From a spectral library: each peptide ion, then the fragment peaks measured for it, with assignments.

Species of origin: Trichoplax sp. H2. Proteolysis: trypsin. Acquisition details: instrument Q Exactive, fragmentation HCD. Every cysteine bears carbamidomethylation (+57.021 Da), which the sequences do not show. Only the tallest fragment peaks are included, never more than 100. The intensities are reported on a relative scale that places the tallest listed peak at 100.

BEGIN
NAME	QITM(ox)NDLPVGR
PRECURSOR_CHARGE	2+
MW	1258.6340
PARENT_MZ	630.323
m/e;Rel. Int. (%);label
87.056;7.0;imm(N)
96.757;37.6;
101.071;10.9;a1
102.055;9.9;
110.071;31.1;
110.093;7.7;
112.050;6.7;
112.087;11.7;imm(R-NH3)
116.071;20.8;
120.081;31.9;
129.066;11.8;
129.102;89.7;
130.086;8.1;
131.117;10.9;
136.076;93.2;
141.066;11.1;
143.081;10.3;
147.112;32.2;
158.093;7.4;y1-NH3
159.076;6.9;
161.092;7.8;
171.076;24.3;
171.113;58.4;
175.119;70.3;y1
181.097;33.7;
185.092;10.6;
185.165;13.5;
187.070;11.1;
187.144;11.9;
189.087;32.7;
196.145;10.6;
197.128;36.2;
199.107;52.9;
199.180;25.4;
201.124;7.1;
207.112;8.5;
213.087;8.3;
214.154;64.8;a2
215.138;32.0;
223.108;9.5;
224.139;11.5;b2-H2O
225.123;7.1;b2-NH3
230.080;7.6;
230.112;6.5;
232.140;31.9;y2
233.092;30.6;
234.144;12.2;
235.074;11.0;
241.081;8.9;
242.148;23.1;b2
243.132;12.7;
251.101;28.4;
261.154;8.9;
261.973;9.1;
274.120;7.7;
279.096;22.6;
281.070;23.4;
284.160;35.1;
288.202;27.5;
292.097;6.6;
326.170;11.2;b3-NH3
363.132;9.5;int TM(ox)N
367.020;7.3;
394.151;6.9;
411.237;6.7;y4-NH3
425.212;28.6;
428.261;100.0;y4
464.246;29.6;
478.159;6.8;int TM(ox)ND
490.738;70.4;
494.183;7.0;
540.244;23.0;
541.348;44.3;y5
563.312;13.8;
588.150;6.9;
621.317;26.9;p-H2O++
669.280;39.6;
679.376;7.7;
702.263;8.3;b6-NH3
718.346;19.9;
726.380;12.7;
727.375;25.4;
770.408;25.5;y7
775.387;8.3;
782.367;62.5;
802.373;6.7;
827.422;31.2;
828.433;53.1;
833.447;9.6;
840.458;6.6;
866.376;9.8;
883.421;51.1;
893.413;8.0;
897.437;8.1;
954.493;14.1;y9-CH4SO
956.480;7.7;
957.473;42.7;
968.482;9.1;
980.457;34.0;
1018.491;13.3;y9
END
Confidence: firm, 99%

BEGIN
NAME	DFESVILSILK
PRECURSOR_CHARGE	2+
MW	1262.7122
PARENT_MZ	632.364
m/e;Rel. Int. (%);label
96.757;23.0;
102.055;3.7;imm(E)
120.080;19.8;imm(F)
129.102;9.0;y1-H2O
130.086;2.1;y1-NH3
135.729;1.4;
147.112;7.6;y1
173.128;1.7;int LS-CO
175.086;3.8;
185.128;1.9;
199.070;1.7;
201.122;2.6;int LS
217.097;3.3;
227.174;2.2;int IL
235.107;100.0;a2
235.124;2.2;
245.091;1.9;b2-H2O
260.194;9.7;y2
263.101;24.3;b2
277.116;2.3;int FE
296.195;2.1;
300.190;1.7;int SVI
373.280;2.5;y3
392.145;2.8;b3
395.263;1.8;
460.310;12.5;y4
461.163;6.4;b4-H2O
482.296;3.4;
573.394;11.0;y5
667.339;1.7;
686.479;19.0;y6
715.986;2.1;
776.928;1.8;
785.539;6.6;y7
832.953;1.6;
872.577;25.5;y8
926.489;1.9;
1001.623;13.4;y9
1299.993;2.0;
END
Confidence: firm, 99%

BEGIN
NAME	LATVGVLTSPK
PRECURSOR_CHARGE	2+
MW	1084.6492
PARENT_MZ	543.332
m/e;Rel. Int. (%);label
84.045;12.4;
84.081;8.1;imm(K-NH3)
86.097;100.0;imm(L/I)
87.056;6.3;
88.040;1.5;
96.755;4.4;
96.761;1.5;
101.071;5.3;
102.055;7.4;
110.071;8.4;
120.081;13.6;
127.087;1.7;
129.102;12.9;y1-H2O
130.086;4.2;y1-NH3
133.043;3.6;
136.076;10.3;
141.102;2.1;
143.118;3.6;
147.112;5.9;y1
155.118;3.8;
157.133;22.4;a2
159.112;1.9;
169.097;4.0;
169.133;4.1;
171.112;3.5;
173.092;3.9;int AT
173.128;12.5;int TV-CO
175.119;13.9;
179.048;1.7;
183.112;8.3;int TV-H2O
185.092;1.2;int SP
185.129;24.5;b2
185.164;3.7;int VL-CO
187.108;3.5;
197.128;5.3;int LT-H2O
199.181;1.5;
200.138;6.5;
201.123;4.2;int TV
204.135;3.8;
205.063;1.2;
210.123;1.7;
213.160;1.2;int VL
215.138;1.8;int LT
216.098;1.8;
217.132;1.5;
219.078;1.3;
226.082;1.7;
226.154;1.8;y2-H2O
227.101;1.6;
240.133;1.3;
241.154;1.7;
242.150;2.0;
244.092;1.9;
244.165;6.5;y2
246.126;1.6;
246.155;1.8;
261.972;1.8;
268.165;9.2;b3-H2O
286.175;8.3;b3
316.681;1.7;
331.163;7.4;
331.198;5.7;y3
339.238;3.6;
345.165;4.6;
355.199;1.6;
357.249;2.0;
359.240;3.9;
367.234;1.2;b4-H2O
380.684;1.2;
401.207;7.2;
432.247;1.3;y4
437.238;1.5;
442.725;3.5;
451.733;3.6;
465.205;1.3;
472.323;1.9;
477.780;1.5;y10-H2O++
490.262;2.0;
497.210;7.9;
525.320;1.3;
545.327;3.9;y5
588.287;2.1;
589.286;3.9;
605.285;4.1;
610.293;4.0;
632.354;4.6;
637.418;1.4;
638.413;1.8;
644.396;1.6;y6
689.330;1.5;
701.309;1.3;
701.420;24.5;y7
703.393;7.0;
704.370;4.3;
774.424;3.5;
800.485;5.7;y8
801.406;5.6;
802.393;1.8;
873.444;1.3;
901.531;6.5;y9
END
Confidence: firm, 99%